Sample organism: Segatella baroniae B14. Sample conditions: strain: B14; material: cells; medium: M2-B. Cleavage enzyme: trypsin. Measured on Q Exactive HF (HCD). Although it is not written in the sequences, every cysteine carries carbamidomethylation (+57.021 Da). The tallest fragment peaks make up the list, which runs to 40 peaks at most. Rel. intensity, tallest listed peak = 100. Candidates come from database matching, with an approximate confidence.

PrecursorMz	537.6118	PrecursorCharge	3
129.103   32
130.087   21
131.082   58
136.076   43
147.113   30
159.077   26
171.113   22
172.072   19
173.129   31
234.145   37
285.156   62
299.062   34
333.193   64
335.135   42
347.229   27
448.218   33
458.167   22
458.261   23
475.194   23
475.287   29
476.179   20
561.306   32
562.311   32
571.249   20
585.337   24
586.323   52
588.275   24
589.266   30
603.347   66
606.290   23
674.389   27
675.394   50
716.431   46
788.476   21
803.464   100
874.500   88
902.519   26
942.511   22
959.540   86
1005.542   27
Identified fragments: {"147.113": "y1", "234.145": "y2", "347.229": "y3", "475.287": "y4", "603.347": "y5", "716.431": "y6", "803.464": "y7", "874.500": "y8", "1005.542": "y9", "159.077": "b2", "606.290": "b6", "129.103": "y1-18", "130.087": "y1-17", "458.261": "y4-17", "585.337": "y5-18", "586.323": "y5-17", "475.194": "b5-18", "476.179": "b5-17", "588.275": "b6-18", "589.266": "b6-17", "131.082": "a2", "172.072": "int(NG)", "335.135": "int(NGY)", "448.218": "int(NGYL)", "136.076": "Imm-Y"}
Match: SANGYLMASLQQLSK
Match confidence: 0.99
Modifications: none
Calculated mass: 1609.8134 Da
Error: +0.1 ppm
Cleavages seen: 10 of 14
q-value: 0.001
Precursor neutral mass: 1609.814 Da
Residues whose order the peaks leave open: S1-A2, N3-L6